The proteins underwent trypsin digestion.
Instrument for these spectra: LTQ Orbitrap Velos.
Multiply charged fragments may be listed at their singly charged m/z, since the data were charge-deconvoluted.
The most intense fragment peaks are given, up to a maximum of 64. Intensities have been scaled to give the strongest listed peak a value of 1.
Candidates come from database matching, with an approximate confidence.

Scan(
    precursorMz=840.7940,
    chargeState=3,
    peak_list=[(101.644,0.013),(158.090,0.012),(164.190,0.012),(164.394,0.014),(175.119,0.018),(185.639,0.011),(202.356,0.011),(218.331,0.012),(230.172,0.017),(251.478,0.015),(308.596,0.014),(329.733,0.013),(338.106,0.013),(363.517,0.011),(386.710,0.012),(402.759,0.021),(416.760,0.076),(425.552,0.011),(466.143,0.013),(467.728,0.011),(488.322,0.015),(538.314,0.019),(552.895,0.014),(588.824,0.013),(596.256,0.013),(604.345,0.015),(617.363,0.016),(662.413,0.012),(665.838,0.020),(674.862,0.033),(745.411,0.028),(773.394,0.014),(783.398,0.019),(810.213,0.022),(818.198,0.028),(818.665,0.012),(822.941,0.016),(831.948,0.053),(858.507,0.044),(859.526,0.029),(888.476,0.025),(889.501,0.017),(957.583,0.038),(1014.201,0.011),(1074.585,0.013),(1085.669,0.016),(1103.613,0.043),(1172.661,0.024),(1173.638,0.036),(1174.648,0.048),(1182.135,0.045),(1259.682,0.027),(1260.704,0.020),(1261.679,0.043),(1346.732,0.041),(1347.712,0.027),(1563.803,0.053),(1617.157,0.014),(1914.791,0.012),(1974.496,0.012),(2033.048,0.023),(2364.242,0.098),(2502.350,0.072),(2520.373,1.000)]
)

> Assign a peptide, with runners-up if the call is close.
[+229.1629]-K[+229.1629]AC[+71.0371]PC[+71.0371]ASSSQVLQELLSR 0.99

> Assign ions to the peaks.
y1 at 175.119, y4 at 488.322, y5 at 617.363, y6 at 745.411, y7 at 858.507, y8 at 957.583, y10 at 1172.661, y11 at 1259.682, y12 at 1346.732, b2++ at 329.733, b3++ at 416.760, b5 at 1103.613, b6 at 1174.648, b7 at 1261.679, b8++ at 674.862, b10 at 1563.803, b11++ at 831.948, b12++ at 888.476, b14 at 2033.048, b17++ at 1173.638, y1-NH3 at 158.090, b10-H2O++ at 773.394, b11-H2O++ at 822.941, precursor at 2520.373, whole tag at 230.172

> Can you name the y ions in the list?
y1, y4, y5, y6, y7, y8, y10, y11 and y12.

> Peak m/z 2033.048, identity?
The annotation at m/z 2033.048 is b14, which stands for the first 14 residues (KACPCASSSQVLQE), charge 1+.

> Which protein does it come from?
Tenascin-R (Tnr, Q8BYI9), residues 123 to 140.